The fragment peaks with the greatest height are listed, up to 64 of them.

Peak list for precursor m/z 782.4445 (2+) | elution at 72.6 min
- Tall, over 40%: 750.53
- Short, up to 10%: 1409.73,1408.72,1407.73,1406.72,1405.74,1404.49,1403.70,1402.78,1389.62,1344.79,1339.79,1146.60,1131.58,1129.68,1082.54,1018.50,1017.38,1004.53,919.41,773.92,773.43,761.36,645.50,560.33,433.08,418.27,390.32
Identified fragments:
1146.60  y11
418.27  b1
1129.68  b9
390.32  a1
773.43  precursor-H2O++
Candidates, best first:
* (+304.21)-IGGLGGQIEM(+15.99)IR | strong
Mods: a TMTpro tag on the N-terminus and oxidation on M10
Theoretical neutral mass: 1562.8775 Da
Mass error: -2.0 ppm
Share of listed intensity explained: 9%
Bond coverage: 2 of 11
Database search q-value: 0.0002
Protein: AAA ATPase forming ring-shaped complexes (arc, A0A291Q4L0)
Position in protein: 234-245
Species: Streptomyces formicae

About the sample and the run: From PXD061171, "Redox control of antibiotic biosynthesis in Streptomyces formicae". This sample is of Streptomyces formicae origin. Recorded for this sample: material: whole-cell biomass; medium: SFM agar; time: 5 days growth. Proteins were cut into peptides with trypsin. Instrument: Orbitrap Eclipse (fragmentation by CID). Low-resolution MS/MS; allow 0.5 m/z on fragment masses.